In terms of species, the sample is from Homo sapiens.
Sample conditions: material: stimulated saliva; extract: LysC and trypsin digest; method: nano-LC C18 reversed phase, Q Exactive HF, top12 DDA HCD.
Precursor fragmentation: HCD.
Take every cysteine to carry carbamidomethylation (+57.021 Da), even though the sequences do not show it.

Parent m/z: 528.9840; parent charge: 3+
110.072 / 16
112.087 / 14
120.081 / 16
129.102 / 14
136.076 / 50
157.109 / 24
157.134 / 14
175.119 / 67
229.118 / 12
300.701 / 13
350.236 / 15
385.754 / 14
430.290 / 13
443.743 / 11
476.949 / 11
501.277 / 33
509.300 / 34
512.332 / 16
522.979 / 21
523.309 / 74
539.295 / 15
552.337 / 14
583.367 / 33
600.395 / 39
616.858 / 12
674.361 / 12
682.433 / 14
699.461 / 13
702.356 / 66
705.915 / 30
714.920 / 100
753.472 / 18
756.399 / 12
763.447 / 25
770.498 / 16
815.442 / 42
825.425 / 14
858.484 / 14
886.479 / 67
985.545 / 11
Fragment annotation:
  175.119 y1 +R
  430.290 y3 +VR
  600.395 y5 +AV
  300.701 y5²⁺
  699.461 y6 +V
  350.236 y6²⁺
  770.498 y7 +A
  385.754 y7²⁺
  552.337 y10²⁺ +GYL
  616.858 y11²⁺ +E
  714.920 y13²⁺ +PV
  476.949 y13³⁺
  539.295 b5
  702.356 b6 +Y
  815.442 b7 +L
  886.479 b8 +A
  443.743 b8²⁺
  985.545 b9 +V
  705.915 b13²⁺
  157.109 y1-H2O
  512.332 y4-NH3
  583.367 y5-NH3
  682.433 y6-NH3
  753.472 y7-NH3
  674.361 a6
  858.484 a8
  522.979 p-H2O³⁺
  523.309 p-NH3³⁺
  229.118 internal-VE
  112.087 imm. R-NH3
  136.076 imm. Y
Suggested sequence: RPVEGYLAVAVVRR (99%)
Calculated mass: 1583.9260 Da
Intensity explained: 83%
Backbone bonds with an ion: 10 of 13
Residues whose order the peaks leave open: P2-V3, A10-V11, V12-R13